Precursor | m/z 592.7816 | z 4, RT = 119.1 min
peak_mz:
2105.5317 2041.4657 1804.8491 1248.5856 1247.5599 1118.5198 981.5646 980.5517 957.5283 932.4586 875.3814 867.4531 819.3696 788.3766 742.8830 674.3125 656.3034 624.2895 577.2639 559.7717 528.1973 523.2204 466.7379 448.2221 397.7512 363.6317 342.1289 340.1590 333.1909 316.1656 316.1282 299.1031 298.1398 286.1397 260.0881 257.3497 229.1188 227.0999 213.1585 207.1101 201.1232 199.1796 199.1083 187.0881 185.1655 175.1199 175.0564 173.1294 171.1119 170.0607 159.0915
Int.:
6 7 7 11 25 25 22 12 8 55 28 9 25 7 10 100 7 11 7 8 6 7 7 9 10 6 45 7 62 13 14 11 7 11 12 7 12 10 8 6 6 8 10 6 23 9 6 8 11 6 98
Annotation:
333.1909: y2 +WK
448.2221: y3 +D
577.2639: y4 +E
674.3125: y5 +P
875.3814: y7 +SN
340.1590: b3 +TTH
819.3696: b7
932.4586: b8 +L
466.7379: b8^2
1118.5198: b9 +W
559.7717: b9^2
1247.5599: b10 +E
624.2895: b10^2
316.1656: y2-NH3
656.3034: y5-H2O
199.1083: internal-PE-CO
201.1232: internal-DL-CO
227.0999: internal-PE
229.1188: internal-DL
316.1282: internal-WE
342.1289: internal-PED
159.0915: imm(W)
Call: TTHLHNDLWEVFSNPEDWK - 0.99
Mods: none
Error: +2.2 ppm
Backbone bonds with an ion: 10 of 18
Protein: Procollagen-lysine,2-oxoglutarate 5-dioxygenase 1 (PLOD1, Q02809)
Protein positions: 513-531
Taxon: Homo sapiens
Observed mass: 2367.097 Da

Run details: Sample organism: Homo sapiens. Tryptic digests of meningeal cells; about 3 µg peptides on an Ultimate 3000 RSLCnano with in-house C18 column and 140 min gradient, coupled to a Q Exactive HF; data-dependent top-16 acquisition, positive mode, HCD. The protease here was trypsin. The mass spectrometer used for acquisition was Q Exactive HF.